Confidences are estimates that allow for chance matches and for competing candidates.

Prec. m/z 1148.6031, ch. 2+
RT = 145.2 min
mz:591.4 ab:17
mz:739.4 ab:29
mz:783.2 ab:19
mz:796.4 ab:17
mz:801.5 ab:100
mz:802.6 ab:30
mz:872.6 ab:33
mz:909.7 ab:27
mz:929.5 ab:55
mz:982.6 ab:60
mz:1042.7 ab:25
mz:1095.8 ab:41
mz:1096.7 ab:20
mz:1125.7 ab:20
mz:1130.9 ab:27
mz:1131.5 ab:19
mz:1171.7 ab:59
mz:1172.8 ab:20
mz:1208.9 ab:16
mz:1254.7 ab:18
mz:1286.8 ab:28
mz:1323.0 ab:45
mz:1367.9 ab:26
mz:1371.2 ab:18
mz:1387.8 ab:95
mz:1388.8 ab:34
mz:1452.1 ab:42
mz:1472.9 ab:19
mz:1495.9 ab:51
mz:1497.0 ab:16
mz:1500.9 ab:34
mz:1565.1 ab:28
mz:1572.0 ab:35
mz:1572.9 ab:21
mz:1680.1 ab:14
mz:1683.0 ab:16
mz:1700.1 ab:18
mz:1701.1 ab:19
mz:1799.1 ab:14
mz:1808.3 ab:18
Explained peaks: 591.4 = y5, 801.5 = y7 +PL, 872.6 = y8 +A, 929.5 = y9 +G, 1042.7 = y10 +L, 1171.7 = y11 +E, 1286.8 = y12 +D, 1387.8 = y13 +T, 1500.9 = y14 +I, 1572.0 = y15 +A, 1700.1 = y16 +Q, 1799.1 = y17 +V, 796.4 = b7, 909.7 = b8 +I, 1125.7 = b10 +TD, 1254.7 = b11 +E, 1367.9 = b12 +L, 1495.9 = b14 +GA, 1683.0 = y16-NH3, 982.6 = a9, 802.6 = y7 isotope, 1172.8 = y11 isotope, 1388.8 = y13 isotope, 1497.0 = b14 isotope, 1572.9 = y15 isotope, 1701.1 = y16 isotope
Candidate sequences:
1. [Delta:H(2)C(2)]-KDDIVQAITDELGAPLSLSER (favoured, 75%)
2. none of these (outside chance, 25%)

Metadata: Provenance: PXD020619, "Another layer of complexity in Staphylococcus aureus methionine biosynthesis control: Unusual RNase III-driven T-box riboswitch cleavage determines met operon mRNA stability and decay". The biological source of the sample is Staphylococcus aureus subsp. aureus str. Newman. The digesting enzyme was trypsin. Fragmentation | CID. Low-resolution MS/MS; allow 0.5 m/z on fragment masses.